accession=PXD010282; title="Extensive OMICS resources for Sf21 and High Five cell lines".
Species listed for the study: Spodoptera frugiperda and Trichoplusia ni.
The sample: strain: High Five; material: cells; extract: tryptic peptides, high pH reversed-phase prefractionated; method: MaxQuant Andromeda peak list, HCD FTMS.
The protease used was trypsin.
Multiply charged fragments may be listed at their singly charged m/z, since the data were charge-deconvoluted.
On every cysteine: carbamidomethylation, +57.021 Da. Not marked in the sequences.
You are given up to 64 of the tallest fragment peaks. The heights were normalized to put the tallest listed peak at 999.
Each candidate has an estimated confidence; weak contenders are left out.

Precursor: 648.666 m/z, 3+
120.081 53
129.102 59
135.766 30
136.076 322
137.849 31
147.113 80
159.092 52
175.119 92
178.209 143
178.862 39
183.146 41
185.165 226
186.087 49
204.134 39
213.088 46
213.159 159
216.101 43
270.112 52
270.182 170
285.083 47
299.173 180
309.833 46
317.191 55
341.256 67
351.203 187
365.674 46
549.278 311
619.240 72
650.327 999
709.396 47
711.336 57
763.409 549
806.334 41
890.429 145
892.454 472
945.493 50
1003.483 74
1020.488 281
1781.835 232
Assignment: VLGVGPDASQQEITSTWR, 0.99
Mods: none
Formula: C84H134N24O29
Theoretical neutral mass: 1942.9749 Da
Share of listed intensity explained: 56%
Bonds covered: 8 of 17
Protein: DnaJ homolog subfamily C member 22 (LOC113507038, A0A7E5WXZ3)
Location: 291-308
Precursor neutral mass: 1942.976 Da
Order not fixed by the main ion series: V1-L2, V4-P6, D7-Q11, S15-W17
Fragment ions: 650.327 = y5, 763.409 = y6, 892.454 = y7, 549.278 = y4, 185.165 = a2, 270.182 = b3, 213.159 = b2, 175.119 = y1, 1003.483 = y8-NH3, 711.336 = y12²⁺, 159.092 = immonium W, 213.088 = int. PD